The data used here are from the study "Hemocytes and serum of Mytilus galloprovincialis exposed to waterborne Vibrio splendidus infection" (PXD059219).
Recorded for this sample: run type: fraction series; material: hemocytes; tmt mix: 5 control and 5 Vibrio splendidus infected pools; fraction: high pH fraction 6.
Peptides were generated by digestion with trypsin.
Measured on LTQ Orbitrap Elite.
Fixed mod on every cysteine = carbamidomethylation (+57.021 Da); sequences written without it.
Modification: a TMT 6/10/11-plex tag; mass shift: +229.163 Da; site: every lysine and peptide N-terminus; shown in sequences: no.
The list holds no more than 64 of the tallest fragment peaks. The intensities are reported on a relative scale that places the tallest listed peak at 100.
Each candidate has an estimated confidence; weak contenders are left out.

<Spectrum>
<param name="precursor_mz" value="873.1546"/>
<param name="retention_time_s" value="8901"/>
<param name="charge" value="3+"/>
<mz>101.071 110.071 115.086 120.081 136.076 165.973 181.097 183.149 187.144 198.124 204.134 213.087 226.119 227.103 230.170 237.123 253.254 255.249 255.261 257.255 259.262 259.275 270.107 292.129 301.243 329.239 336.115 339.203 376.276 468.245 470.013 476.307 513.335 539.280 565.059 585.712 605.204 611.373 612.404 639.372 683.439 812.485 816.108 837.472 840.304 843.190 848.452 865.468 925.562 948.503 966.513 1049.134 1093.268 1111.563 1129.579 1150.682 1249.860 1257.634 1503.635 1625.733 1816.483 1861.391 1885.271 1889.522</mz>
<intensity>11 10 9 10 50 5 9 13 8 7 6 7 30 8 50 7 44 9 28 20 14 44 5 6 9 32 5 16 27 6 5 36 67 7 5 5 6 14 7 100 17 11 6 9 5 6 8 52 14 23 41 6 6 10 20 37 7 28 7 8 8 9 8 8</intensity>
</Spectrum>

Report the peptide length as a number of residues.
Length: 18 residues.

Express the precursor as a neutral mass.
2616.442 Da [(m/z − 1.00728) × 3].

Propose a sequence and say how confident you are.
1) VFYPETYQPIPQLEAVHK [0.99]

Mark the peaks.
[(639.372, "b3"), (513.335, "y2"), (865.468, "b5"), (230.170, "tag ion"), (136.076, "immonium Y"), (966.513, "b6"), (1150.682, "y8"), (476.307, "b2"), (329.239, "b1"), (226.119, "internal QP"), (1257.634, "b8"), (376.276, "y1"), (948.503, "b6-H2O"), (1129.579, "b7"), (683.439, "y4"), (339.203, "internal QPI"), (925.562, "y6"), (611.373, "a3"), (812.485, "y5"), (101.071, "immonium Q"), (110.071, "immonium H"), (120.081, "immonium F"), (1111.563, "b7-H2O"), (301.243, "a1"), (837.472, "a5"), (227.103, "internal PE"), (539.280, "internal PQLEA"), (198.124, "internal QP-CO"), (612.404, "y3"), (292.129, "internal YQ"), (468.245, "internal PQLE")]

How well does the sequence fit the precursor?
The error is +2.4 ppm, given a calculated m/z of 873.1525.

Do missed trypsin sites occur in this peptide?
No.

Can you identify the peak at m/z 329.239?
Ion b1 is the peak at m/z 329.239: the first residue (V), charge 1+.